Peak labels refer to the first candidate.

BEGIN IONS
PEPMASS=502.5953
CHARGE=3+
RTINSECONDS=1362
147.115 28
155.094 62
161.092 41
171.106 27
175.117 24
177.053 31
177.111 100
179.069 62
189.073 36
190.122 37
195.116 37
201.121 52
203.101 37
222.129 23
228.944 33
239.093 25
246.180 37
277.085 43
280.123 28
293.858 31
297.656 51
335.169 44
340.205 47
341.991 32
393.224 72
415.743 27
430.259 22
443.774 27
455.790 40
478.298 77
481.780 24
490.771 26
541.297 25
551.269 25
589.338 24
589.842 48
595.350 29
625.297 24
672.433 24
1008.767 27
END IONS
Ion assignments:
147.115	y1 +K
246.180	y2 +V
Proposed sequence: AERPSC[Carbamidomethyl]LLGFEVK
Probability correct: 0.60

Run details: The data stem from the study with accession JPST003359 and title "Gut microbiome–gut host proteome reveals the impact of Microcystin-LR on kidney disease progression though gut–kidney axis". Cleaved with trypsin.